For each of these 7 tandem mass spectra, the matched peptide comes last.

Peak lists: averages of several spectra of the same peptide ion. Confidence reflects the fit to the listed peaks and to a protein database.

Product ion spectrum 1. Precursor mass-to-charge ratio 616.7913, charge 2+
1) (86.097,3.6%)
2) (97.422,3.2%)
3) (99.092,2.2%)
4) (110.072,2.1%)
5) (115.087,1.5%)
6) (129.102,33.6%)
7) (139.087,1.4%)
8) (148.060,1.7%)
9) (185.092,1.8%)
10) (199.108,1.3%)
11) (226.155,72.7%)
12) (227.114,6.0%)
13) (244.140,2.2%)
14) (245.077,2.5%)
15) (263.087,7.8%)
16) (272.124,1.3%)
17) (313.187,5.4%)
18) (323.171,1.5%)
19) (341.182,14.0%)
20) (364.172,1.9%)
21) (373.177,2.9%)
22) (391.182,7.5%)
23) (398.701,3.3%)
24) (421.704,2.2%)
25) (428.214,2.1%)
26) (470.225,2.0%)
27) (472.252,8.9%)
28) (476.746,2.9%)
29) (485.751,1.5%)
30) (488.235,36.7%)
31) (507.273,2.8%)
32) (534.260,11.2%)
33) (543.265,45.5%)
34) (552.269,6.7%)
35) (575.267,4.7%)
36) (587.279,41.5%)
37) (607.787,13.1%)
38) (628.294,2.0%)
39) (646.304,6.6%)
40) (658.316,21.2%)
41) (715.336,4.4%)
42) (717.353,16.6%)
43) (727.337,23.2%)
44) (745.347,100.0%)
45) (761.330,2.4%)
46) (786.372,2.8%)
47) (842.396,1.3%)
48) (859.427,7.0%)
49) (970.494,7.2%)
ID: SRVEN[Deamidated]ASPKDE
Match confidence: near certain, 99%
Runners-up: -
Calculated monoisotopic mass: 1231.5681 Da | From protein: Integration host factor subunit alpha (ihfA, P0A6X7)
Assigned peaks:
1) (86.097,3.6%) [unknown]
2) (97.422,3.2%) [unknown]
3) (99.092,2.2%) [unknown]
4) (110.072,2.1%) [unknown]
5) (115.087,1.5%) [unknown]
6) (129.102,33.6%) [unknown]
7) (139.087,1.4%) [unknown]
8) (148.060,1.7%) [y1]
9) (185.092,1.8%) [internal SP]
10) (199.108,1.3%) [unknown]
11) (226.155,72.7%) [internal PK]
12) (227.114,6.0%) [b2-NH3]
13) (244.140,2.2%) [b2]
14) (245.077,2.5%) [y2-H2O]
15) (263.087,7.8%) [y2]
16) (272.124,1.3%) [unknown]
17) (313.187,5.4%) [internal SPK]
18) (323.171,1.5%) [unknown]
19) (341.182,14.0%) [internal PKD]
20) (364.172,1.9%) [b7-H2O 2+]
21) (373.177,2.9%) [b7 2+]
22) (391.182,7.5%) [y3]
23) (398.701,3.3%) [unknown]
24) (421.704,2.2%) [b8 2+]
25) (428.214,2.1%) [internal SPKD]
26) (470.225,2.0%) [y4-H2O]
27) (472.252,8.9%) [b4]
28) (476.746,2.9%) [b9-H2O 2+]
29) (485.751,1.5%) [b9 2+]
30) (488.235,36.7%) [y4]
31) (507.273,2.8%) [unknown]
32) (534.260,11.2%) [b10-H2O 2+]
33) (543.265,45.5%) [b10 2+]
34) (552.269,6.7%) [unknown]
35) (575.267,4.7%) [y5]
36) (587.279,41.5%) [b5]
37) (607.787,13.1%) [parent-H2O 2+]
38) (628.294,2.0%) [y6-H2O]
39) (646.304,6.6%) [y6]
40) (658.316,21.2%) [b6]
41) (715.336,4.4%) [unknown]
42) (717.353,16.6%) [a7]
43) (727.337,23.2%) [b7-H2O]
44) (745.347,100.0%) [b7]
45) (761.330,2.4%) [y7]
46) (786.372,2.8%) [unknown]
47) (842.396,1.3%) [b8]
48) (859.427,7.0%) [unknown]
49) (970.494,7.2%) [b9]

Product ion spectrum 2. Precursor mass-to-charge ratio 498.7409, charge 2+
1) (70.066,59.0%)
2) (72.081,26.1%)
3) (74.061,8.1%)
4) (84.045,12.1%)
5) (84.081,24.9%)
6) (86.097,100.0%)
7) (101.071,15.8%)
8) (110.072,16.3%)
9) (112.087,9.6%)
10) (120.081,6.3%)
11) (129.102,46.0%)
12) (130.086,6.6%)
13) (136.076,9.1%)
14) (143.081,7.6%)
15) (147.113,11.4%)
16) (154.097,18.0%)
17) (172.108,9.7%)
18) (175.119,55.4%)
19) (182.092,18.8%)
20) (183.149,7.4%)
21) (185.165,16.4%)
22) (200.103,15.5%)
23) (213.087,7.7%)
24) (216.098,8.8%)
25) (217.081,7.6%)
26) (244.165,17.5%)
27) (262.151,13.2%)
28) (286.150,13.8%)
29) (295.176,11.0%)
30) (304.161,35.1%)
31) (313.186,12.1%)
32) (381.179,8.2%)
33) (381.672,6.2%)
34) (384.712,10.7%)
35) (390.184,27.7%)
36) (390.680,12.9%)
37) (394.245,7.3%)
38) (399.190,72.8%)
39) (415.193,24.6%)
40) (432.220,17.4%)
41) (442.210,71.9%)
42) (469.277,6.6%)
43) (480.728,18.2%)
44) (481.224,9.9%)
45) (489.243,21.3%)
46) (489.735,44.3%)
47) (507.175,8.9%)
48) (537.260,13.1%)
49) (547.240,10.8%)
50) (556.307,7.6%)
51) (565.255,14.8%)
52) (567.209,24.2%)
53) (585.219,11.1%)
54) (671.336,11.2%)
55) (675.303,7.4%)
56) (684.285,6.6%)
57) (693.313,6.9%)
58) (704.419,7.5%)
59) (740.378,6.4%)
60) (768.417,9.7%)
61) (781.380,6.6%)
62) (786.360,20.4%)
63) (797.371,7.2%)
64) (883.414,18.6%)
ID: TNYAVSGER
Match confidence: very likely, 90%
Runners-up: -
Calculated monoisotopic mass: 995.4672 Da | From protein: Replication restart protein PriA (priA, P17888)
Assigned peaks:
1) (70.066,59.0%) [unknown]
2) (72.081,26.1%) [imm(V)]
3) (74.061,8.1%) [a1]
4) (84.045,12.1%) [imm(E-H2O)]
5) (84.081,24.9%) [unknown]
6) (86.097,100.0%) [unknown]
7) (101.071,15.8%) [unknown]
8) (110.072,16.3%) [unknown]
9) (112.087,9.6%) [imm(R-NH3)]
10) (120.081,6.3%) [unknown]
11) (129.102,46.0%) [unknown]
12) (130.086,6.6%) [unknown]
13) (136.076,9.1%) [imm(Y)]
14) (143.081,7.6%) [unknown]
15) (147.113,11.4%) [unknown]
16) (154.097,18.0%) [unknown]
17) (172.108,9.7%) [unknown]
18) (175.119,55.4%) [y1]
19) (182.092,18.8%) [unknown]
20) (183.149,7.4%) [unknown]
21) (185.165,16.4%) [unknown]
22) (200.103,15.5%) [unknown]
23) (213.087,7.7%) [unknown]
24) (216.098,8.8%) [b2]
25) (217.081,7.6%) [unknown]
26) (244.165,17.5%) [unknown]
27) (262.151,13.2%) [unknown]
28) (286.150,13.8%) [y2-H2O]
29) (295.176,11.0%) [unknown]
30) (304.161,35.1%) [y2]
31) (313.186,12.1%) [unknown]
32) (381.179,8.2%) [unknown]
33) (381.672,6.2%) [unknown]
34) (384.712,10.7%) [unknown]
35) (390.184,27.7%) [unknown]
36) (390.680,12.9%) [unknown]
37) (394.245,7.3%) [unknown]
38) (399.190,72.8%) [unknown]
39) (415.193,24.6%) [unknown]
40) (432.220,17.4%) [unknown]
41) (442.210,71.9%) [unknown]
42) (469.277,6.6%) [unknown]
43) (480.728,18.2%) [unknown]
44) (481.224,9.9%) [unknown]
45) (489.243,21.3%) [unknown]
46) (489.735,44.3%) [parent-H2O 2+]
47) (507.175,8.9%) [unknown]
48) (537.260,13.1%) [unknown]
49) (547.240,10.8%) [unknown]
50) (556.307,7.6%) [unknown]
51) (565.255,14.8%) [unknown]
52) (567.209,24.2%) [unknown]
53) (585.219,11.1%) [unknown]
54) (671.336,11.2%) [unknown]
55) (675.303,7.4%) [b7-H2O]
56) (684.285,6.6%) [unknown]
57) (693.313,6.9%) [b7]
58) (704.419,7.5%) [unknown]
59) (740.378,6.4%) [unknown]
60) (768.417,9.7%) [unknown]
61) (781.380,6.6%) [y7]
62) (786.360,20.4%) [unknown]
63) (797.371,7.2%) [unknown]
64) (883.414,18.6%) [unknown]

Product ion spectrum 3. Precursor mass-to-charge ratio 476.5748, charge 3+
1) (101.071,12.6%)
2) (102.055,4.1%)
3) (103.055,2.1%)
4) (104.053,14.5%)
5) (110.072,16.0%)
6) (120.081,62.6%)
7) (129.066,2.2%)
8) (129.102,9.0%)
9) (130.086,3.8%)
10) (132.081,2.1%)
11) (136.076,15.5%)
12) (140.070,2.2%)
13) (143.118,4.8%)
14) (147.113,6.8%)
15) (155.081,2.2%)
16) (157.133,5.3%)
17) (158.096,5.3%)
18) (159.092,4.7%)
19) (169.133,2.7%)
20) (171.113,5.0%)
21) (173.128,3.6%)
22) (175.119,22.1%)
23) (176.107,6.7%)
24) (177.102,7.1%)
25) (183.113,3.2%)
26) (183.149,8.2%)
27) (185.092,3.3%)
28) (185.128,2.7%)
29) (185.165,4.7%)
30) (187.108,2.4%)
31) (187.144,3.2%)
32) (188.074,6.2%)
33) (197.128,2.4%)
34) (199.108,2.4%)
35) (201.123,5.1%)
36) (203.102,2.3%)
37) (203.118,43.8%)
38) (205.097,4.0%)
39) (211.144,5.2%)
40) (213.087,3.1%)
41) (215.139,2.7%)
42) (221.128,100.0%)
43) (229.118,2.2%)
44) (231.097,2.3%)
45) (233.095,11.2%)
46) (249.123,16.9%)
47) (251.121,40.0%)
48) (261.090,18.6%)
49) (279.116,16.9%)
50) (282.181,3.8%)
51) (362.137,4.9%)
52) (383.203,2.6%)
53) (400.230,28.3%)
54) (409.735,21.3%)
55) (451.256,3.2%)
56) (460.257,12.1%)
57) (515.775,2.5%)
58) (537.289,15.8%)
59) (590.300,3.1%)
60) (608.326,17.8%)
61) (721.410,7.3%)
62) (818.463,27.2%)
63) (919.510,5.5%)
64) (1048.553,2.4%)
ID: TFMETPLAHPQR
Match confidence: near certain, 99%
Runners-up: -
Calculated monoisotopic mass: 1426.7027 Da | From protein: Glutathione/L-cysteine transport system ATP-binding/permease protein CydD (cydD, P29018)
Assigned peaks:
1) (101.071,12.6%) [imm(Q)]
2) (102.055,4.1%) [imm(E)]
3) (103.055,2.1%) [unknown]
4) (104.053,14.5%) [imm(M)]
5) (110.072,16.0%) [imm(H)]
6) (120.081,62.6%) [imm(F)]
7) (129.066,2.2%) [unknown]
8) (129.102,9.0%) [unknown]
9) (130.086,3.8%) [unknown]
10) (132.081,2.1%) [unknown]
11) (136.076,15.5%) [unknown]
12) (140.070,2.2%) [unknown]
13) (143.118,4.8%) [unknown]
14) (147.113,6.8%) [unknown]
15) (155.081,2.2%) [unknown]
16) (157.133,5.3%) [internal LA-CO]
17) (158.096,5.3%) [unknown]
18) (159.092,4.7%) [unknown]
19) (169.133,2.7%) [unknown]
20) (171.113,5.0%) [internal TP-CO]
21) (173.128,3.6%) [unknown]
22) (175.119,22.1%) [y1]
23) (176.107,6.7%) [unknown]
24) (177.102,7.1%) [unknown]
25) (183.113,3.2%) [unknown]
26) (183.149,8.2%) [internal PL-CO]
27) (185.092,3.3%) [unknown]
28) (185.128,2.7%) [internal LA]
29) (185.165,4.7%) [unknown]
30) (187.108,2.4%) [unknown]
31) (187.144,3.2%) [unknown]
32) (188.074,6.2%) [unknown]
33) (197.128,2.4%) [unknown]
34) (199.108,2.4%) [internal TP]
35) (201.123,5.1%) [unknown]
36) (203.102,2.3%) [internal ET-CO]
37) (203.118,43.8%) [unknown]
38) (205.097,4.0%) [unknown]
39) (211.144,5.2%) [internal PL]
40) (213.087,3.1%) [internal ET-H2O]
41) (215.139,2.7%) [unknown]
42) (221.128,100.0%) [a2]
43) (229.118,2.2%) [unknown]
44) (231.097,2.3%) [internal ET]
45) (233.095,11.2%) [internal ME-CO]
46) (249.123,16.9%) [b2]
47) (251.121,40.0%) [internal FM-CO]
48) (261.090,18.6%) [internal ME]
49) (279.116,16.9%) [internal FM]
50) (282.181,3.8%) [internal PLA]
51) (362.137,4.9%) [internal MET]
52) (383.203,2.6%) [y3-NH3]
53) (400.230,28.3%) [y3]
54) (409.735,21.3%) [y7 2+]
55) (451.256,3.2%) [y8-H2O 2+]
56) (460.257,12.1%) [y8 2+]
57) (515.775,2.5%) [y9-H2O 2+]
58) (537.289,15.8%) [y4]
59) (590.300,3.1%) [y10 2+]
60) (608.326,17.8%) [y5]
61) (721.410,7.3%) [y6]
62) (818.463,27.2%) [y7]
63) (919.510,5.5%) [y8]
64) (1048.553,2.4%) [y9]

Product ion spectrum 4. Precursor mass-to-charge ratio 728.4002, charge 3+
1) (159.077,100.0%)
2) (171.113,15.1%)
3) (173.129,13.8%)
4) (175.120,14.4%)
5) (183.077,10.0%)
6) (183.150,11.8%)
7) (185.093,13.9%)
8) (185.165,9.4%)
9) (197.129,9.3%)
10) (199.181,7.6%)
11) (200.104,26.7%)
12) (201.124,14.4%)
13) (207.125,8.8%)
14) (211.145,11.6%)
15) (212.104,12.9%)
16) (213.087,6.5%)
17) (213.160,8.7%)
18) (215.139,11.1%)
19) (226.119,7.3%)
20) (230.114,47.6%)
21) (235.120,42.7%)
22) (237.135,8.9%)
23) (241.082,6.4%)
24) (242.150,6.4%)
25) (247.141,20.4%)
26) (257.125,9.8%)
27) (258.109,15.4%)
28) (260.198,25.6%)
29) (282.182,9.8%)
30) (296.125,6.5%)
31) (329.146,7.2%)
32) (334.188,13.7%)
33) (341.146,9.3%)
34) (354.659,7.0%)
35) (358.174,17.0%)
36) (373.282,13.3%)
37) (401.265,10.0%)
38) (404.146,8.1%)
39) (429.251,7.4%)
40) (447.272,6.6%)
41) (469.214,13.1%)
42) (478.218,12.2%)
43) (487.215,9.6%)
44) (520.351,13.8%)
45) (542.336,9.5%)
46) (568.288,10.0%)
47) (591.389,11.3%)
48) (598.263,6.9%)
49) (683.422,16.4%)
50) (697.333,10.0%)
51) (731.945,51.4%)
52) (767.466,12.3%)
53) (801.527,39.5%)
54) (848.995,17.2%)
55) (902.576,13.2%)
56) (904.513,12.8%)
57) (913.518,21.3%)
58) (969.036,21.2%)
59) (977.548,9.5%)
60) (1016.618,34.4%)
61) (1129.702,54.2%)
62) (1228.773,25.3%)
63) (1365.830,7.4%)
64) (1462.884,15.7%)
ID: TGAQEYAPHVINTPLAFLIK
Match confidence: near certain, 99%
Runners-up: -
Calculated monoisotopic mass: 2182.1786 Da | From protein: Penicillin-binding protein 1A (mrcA, P02918)
Assigned peaks:
1) (159.077,100.0%) [b2]
2) (171.113,15.1%) [unknown]
3) (173.129,13.8%) [unknown]
4) (175.120,14.4%) [unknown]
5) (183.077,10.0%) [unknown]
6) (183.150,11.8%) [internal PL-CO]
7) (185.093,13.9%) [unknown]
8) (185.165,9.4%) [internal VI-CO]
9) (197.129,9.3%) [unknown]
10) (199.181,7.6%) [unknown]
11) (200.104,26.7%) [internal AQ]
12) (201.124,14.4%) [unknown]
13) (207.125,8.8%) [internal PH-CO]
14) (211.145,11.6%) [internal PL]
15) (212.104,12.9%) [b3-H2O]
16) (213.087,6.5%) [unknown]
17) (213.160,8.7%) [internal VI]
18) (215.139,11.1%) [unknown]
19) (226.119,7.3%) [unknown]
20) (230.114,47.6%) [b3]
21) (235.120,42.7%) [internal PH]
22) (237.135,8.9%) [internal HV]
23) (241.082,6.4%) [unknown]
24) (242.150,6.4%) [unknown]
25) (247.141,20.4%) [unknown]
26) (257.125,9.8%) [internal GAQ]
27) (258.109,15.4%) [internal QE]
28) (260.198,25.6%) [y2]
29) (282.182,9.8%) [internal PLA]
30) (296.125,6.5%) [unknown]
31) (329.146,7.2%) [internal AQE]
32) (334.188,13.7%) [internal PHV]
33) (341.146,9.3%) [b4-NH3]
34) (354.659,7.0%) [unknown]
35) (358.174,17.0%) [b4]
36) (373.282,13.3%) [y3]
37) (401.265,10.0%) [y7 2+]
38) (404.146,8.1%) [unknown]
39) (429.251,7.4%) [internal PLAF]
40) (447.272,6.6%) [internal PHVI]
41) (469.214,13.1%) [internal YAPH]
42) (478.218,12.2%) [b9 2+]
43) (487.215,9.6%) [b5]
44) (520.351,13.8%) [y4]
45) (542.336,9.5%) [internal PLAFL]
46) (568.288,10.0%) [unknown]
47) (591.389,11.3%) [y5]
48) (598.263,6.9%) [unknown]
49) (683.422,16.4%) [y12 2+]
50) (697.333,10.0%) [unknown]
51) (731.945,51.4%) [y13 2+]
52) (767.466,12.3%) [y14 2+]
53) (801.527,39.5%) [y7]
54) (848.995,17.2%) [y15 2+]
55) (902.576,13.2%) [y8]
56) (904.513,12.8%) [y16-H2O 2+]
57) (913.518,21.3%) [y16 2+]
58) (969.036,21.2%) [y17-NH3 2+]
59) (977.548,9.5%) [y17 2+]
60) (1016.618,34.4%) [y9]
61) (1129.702,54.2%) [y10]
62) (1228.773,25.3%) [y11]
63) (1365.830,7.4%) [y12]
64) (1462.884,15.7%) [y13]

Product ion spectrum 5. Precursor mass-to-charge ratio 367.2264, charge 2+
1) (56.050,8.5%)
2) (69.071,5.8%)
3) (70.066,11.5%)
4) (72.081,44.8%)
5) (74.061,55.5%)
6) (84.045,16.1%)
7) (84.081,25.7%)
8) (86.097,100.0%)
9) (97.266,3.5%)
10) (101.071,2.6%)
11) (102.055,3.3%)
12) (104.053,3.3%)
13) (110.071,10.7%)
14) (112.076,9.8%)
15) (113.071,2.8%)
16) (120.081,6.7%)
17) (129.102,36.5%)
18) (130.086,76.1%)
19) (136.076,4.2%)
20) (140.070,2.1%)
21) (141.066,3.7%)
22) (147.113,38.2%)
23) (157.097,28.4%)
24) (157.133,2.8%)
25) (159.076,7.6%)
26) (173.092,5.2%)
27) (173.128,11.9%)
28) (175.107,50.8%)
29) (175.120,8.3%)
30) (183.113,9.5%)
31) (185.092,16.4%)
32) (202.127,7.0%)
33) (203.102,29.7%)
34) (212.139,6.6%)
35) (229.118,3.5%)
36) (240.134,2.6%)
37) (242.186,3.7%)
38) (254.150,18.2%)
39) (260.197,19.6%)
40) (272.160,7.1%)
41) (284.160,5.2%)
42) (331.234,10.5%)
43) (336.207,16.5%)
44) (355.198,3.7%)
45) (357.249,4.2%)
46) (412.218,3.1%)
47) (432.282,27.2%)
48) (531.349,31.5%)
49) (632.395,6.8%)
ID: TTVTALK
Match confidence: near certain, 99%
Runners-up: -
Calculated monoisotopic mass: 732.4382 Da | From protein: Histidinol dehydrogenase (hisD, P06988)
Assigned peaks:
1) (56.050,8.5%) [unknown]
2) (69.071,5.8%) [unknown]
3) (70.066,11.5%) [unknown]
4) (72.081,44.8%) [imm(V)]
5) (74.061,55.5%) [a1]
6) (84.045,16.1%) [unknown]
7) (84.081,25.7%) [imm(K-NH3)]
8) (86.097,100.0%) [imm(L/I)]
9) (97.266,3.5%) [unknown]
10) (101.071,2.6%) [unknown]
11) (102.055,3.3%) [unknown]
12) (104.053,3.3%) [unknown]
13) (110.071,10.7%) [unknown]
14) (112.076,9.8%) [unknown]
15) (113.071,2.8%) [unknown]
16) (120.081,6.7%) [unknown]
17) (129.102,36.5%) [y1-H2O]
18) (130.086,76.1%) [y1-NH3]
19) (136.076,4.2%) [unknown]
20) (140.070,2.1%) [unknown]
21) (141.066,3.7%) [unknown]
22) (147.113,38.2%) [y1]
23) (157.097,28.4%) [unknown]
24) (157.133,2.8%) [unknown]
25) (159.076,7.6%) [unknown]
26) (173.092,5.2%) [internal TA]
27) (173.128,11.9%) [unknown]
28) (175.107,50.8%) [a2]
29) (175.120,8.3%) [unknown]
30) (183.113,9.5%) [unknown]
31) (185.092,16.4%) [b2-H2O]
32) (202.127,7.0%) [unknown]
33) (203.102,29.7%) [b2]
34) (212.139,6.6%) [unknown]
35) (229.118,3.5%) [unknown]
36) (240.134,2.6%) [unknown]
37) (242.186,3.7%) [y2-H2O]
38) (254.150,18.2%) [internal VTA-H2O]
39) (260.197,19.6%) [y2]
40) (272.160,7.1%) [internal VTA]
41) (284.160,5.2%) [b3-H2O]
42) (331.234,10.5%) [y3]
43) (336.207,16.5%) [unknown]
44) (355.198,3.7%) [unknown]
45) (357.249,4.2%) [unknown]
46) (412.218,3.1%) [unknown]
47) (432.282,27.2%) [y4]
48) (531.349,31.5%) [y5]
49) (632.395,6.8%) [y6]

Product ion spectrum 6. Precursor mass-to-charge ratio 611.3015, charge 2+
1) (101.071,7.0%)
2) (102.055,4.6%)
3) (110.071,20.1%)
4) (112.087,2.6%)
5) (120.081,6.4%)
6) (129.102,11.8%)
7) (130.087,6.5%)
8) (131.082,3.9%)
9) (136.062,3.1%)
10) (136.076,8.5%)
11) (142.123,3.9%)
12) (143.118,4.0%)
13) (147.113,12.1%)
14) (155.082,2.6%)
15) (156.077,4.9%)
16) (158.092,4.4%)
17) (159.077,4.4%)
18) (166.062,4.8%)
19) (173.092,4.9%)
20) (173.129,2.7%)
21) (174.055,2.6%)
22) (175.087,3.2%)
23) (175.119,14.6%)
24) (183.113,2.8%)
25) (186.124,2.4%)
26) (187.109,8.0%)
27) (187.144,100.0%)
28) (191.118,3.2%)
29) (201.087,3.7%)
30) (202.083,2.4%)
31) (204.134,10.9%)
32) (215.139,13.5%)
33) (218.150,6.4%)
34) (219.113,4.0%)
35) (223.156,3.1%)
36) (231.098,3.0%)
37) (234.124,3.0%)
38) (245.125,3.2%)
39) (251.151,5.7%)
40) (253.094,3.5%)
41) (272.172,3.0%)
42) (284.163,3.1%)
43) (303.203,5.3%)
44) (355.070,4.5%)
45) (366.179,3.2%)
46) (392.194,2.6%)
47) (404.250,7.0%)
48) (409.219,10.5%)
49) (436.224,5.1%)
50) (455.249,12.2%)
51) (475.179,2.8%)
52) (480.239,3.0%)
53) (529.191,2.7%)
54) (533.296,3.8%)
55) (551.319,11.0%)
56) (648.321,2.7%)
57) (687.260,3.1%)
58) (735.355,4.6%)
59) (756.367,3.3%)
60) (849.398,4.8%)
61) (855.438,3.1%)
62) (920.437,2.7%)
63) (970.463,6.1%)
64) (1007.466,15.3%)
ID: TISANSDETVGK
Match confidence: near certain, 99%
Runners-up: -
Calculated monoisotopic mass: 1220.5885 Da | From protein: Chaperonin GroEL (groEL, P0A6F5)
Assigned peaks:
1) (101.071,7.0%) [unknown]
2) (102.055,4.6%) [imm(E)]
3) (110.071,20.1%) [unknown]
4) (112.087,2.6%) [unknown]
5) (120.081,6.4%) [unknown]
6) (129.102,11.8%) [y1-H2O]
7) (130.087,6.5%) [y1-NH3]
8) (131.082,3.9%) [internal SA-CO]
9) (136.062,3.1%) [unknown]
10) (136.076,8.5%) [unknown]
11) (142.123,3.9%) [unknown]
12) (143.118,4.0%) [unknown]
13) (147.113,12.1%) [y1]
14) (155.082,2.6%) [unknown]
15) (156.077,4.9%) [unknown]
16) (158.092,4.4%) [unknown]
17) (159.077,4.4%) [internal SA]
18) (166.062,4.8%) [unknown]
19) (173.092,4.9%) [unknown]
20) (173.129,2.7%) [unknown]
21) (174.055,2.6%) [unknown]
22) (175.087,3.2%) [unknown]
23) (175.119,14.6%) [unknown]
24) (183.113,2.8%) [unknown]
25) (186.124,2.4%) [y2-H2O]
26) (187.109,8.0%) [y2-NH3]
27) (187.144,100.0%) [a2]
28) (191.118,3.2%) [unknown]
29) (201.087,3.7%) [unknown]
30) (202.083,2.4%) [internal NS]
31) (204.134,10.9%) [y2]
32) (215.139,13.5%) [b2]
33) (218.150,6.4%) [unknown]
34) (219.113,4.0%) [unknown]
35) (223.156,3.1%) [unknown]
36) (231.098,3.0%) [internal ET]
37) (234.124,3.0%) [unknown]
38) (245.125,3.2%) [unknown]
39) (251.151,5.7%) [unknown]
40) (253.094,3.5%) [unknown]
41) (272.172,3.0%) [unknown]
42) (284.163,3.1%) [b3-H2O]
43) (303.203,5.3%) [y3]
44) (355.070,4.5%) [unknown]
45) (366.179,3.2%) [unknown]
46) (392.194,2.6%) [unknown]
47) (404.250,7.0%) [y4]
48) (409.219,10.5%) [unknown]
49) (436.224,5.1%) [unknown]
50) (455.249,12.2%) [unknown]
51) (475.179,2.8%) [unknown]
52) (480.239,3.0%) [unknown]
53) (529.191,2.7%) [unknown]
54) (533.296,3.8%) [y5]
55) (551.319,11.0%) [unknown]
56) (648.321,2.7%) [y6]
57) (687.260,3.1%) [unknown]
58) (735.355,4.6%) [y7]
59) (756.367,3.3%) [unknown]
60) (849.398,4.8%) [y8]
61) (855.438,3.1%) [unknown]
62) (920.437,2.7%) [y9]
63) (970.463,6.1%) [unknown]
64) (1007.466,15.3%) [y10]

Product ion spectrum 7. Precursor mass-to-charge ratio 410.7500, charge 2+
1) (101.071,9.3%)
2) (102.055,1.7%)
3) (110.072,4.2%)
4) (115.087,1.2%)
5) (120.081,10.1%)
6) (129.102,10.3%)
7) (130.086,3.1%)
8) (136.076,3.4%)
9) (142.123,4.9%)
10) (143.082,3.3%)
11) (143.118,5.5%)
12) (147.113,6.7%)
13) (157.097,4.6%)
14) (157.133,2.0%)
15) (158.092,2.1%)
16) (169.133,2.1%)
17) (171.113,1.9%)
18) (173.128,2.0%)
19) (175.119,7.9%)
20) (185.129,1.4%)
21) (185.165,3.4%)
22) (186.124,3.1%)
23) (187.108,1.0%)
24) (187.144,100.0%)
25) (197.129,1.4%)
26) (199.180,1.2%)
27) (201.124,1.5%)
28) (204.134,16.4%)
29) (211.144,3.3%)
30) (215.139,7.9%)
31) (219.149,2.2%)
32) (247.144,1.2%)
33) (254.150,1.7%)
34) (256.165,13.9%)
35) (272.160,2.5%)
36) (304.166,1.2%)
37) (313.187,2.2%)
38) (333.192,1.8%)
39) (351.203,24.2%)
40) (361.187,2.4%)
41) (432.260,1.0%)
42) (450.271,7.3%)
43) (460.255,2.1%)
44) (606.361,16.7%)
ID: TIGVVFGK
Match confidence: near certain, 99%
Runners-up: -
Calculated monoisotopic mass: 819.4854 Da | From protein: Trifunctional NAD biosynthesis/regulator protein NadR (nadR, P27278)
Assigned peaks:
1) (101.071,9.3%) [unknown]
2) (102.055,1.7%) [unknown]
3) (110.072,4.2%) [unknown]
4) (115.087,1.2%) [unknown]
5) (120.081,10.1%) [imm(F)]
6) (129.102,10.3%) [y1-H2O]
7) (130.086,3.1%) [y1-NH3]
8) (136.076,3.4%) [unknown]
9) (142.123,4.9%) [unknown]
10) (143.082,3.3%) [unknown]
11) (143.118,5.5%) [internal IG-CO]
12) (147.113,6.7%) [y1]
13) (157.097,4.6%) [internal GV]
14) (157.133,2.0%) [unknown]
15) (158.092,2.1%) [unknown]
16) (169.133,2.1%) [unknown]
17) (171.113,1.9%) [internal IG]
18) (173.128,2.0%) [unknown]
19) (175.119,7.9%) [unknown]
20) (185.129,1.4%) [unknown]
21) (185.165,3.4%) [unknown]
22) (186.124,3.1%) [y2-H2O]
23) (187.108,1.0%) [y2-NH3]
24) (187.144,100.0%) [a2]
25) (197.129,1.4%) [b2-H2O]
26) (199.180,1.2%) [unknown]
27) (201.124,1.5%) [unknown]
28) (204.134,16.4%) [y2]
29) (211.144,3.3%) [unknown]
30) (215.139,7.9%) [b2]
31) (219.149,2.2%) [internal VF-CO]
32) (247.144,1.2%) [internal VF]
33) (254.150,1.7%) [b3-H2O]
34) (256.165,13.9%) [internal GVV]
35) (272.160,2.5%) [b3]
36) (304.166,1.2%) [internal VFG]
37) (313.187,2.2%) [unknown]
38) (333.192,1.8%) [y3-H2O]
39) (351.203,24.2%) [y3]
40) (361.187,2.4%) [unknown]
41) (432.260,1.0%) [y4-H2O]
42) (450.271,7.3%) [y4]
43) (460.255,2.1%) [unknown]
44) (606.361,16.7%) [y6]

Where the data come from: The sample under study is from Escherichia coli. Tandem mass spectra were obtained by HCD.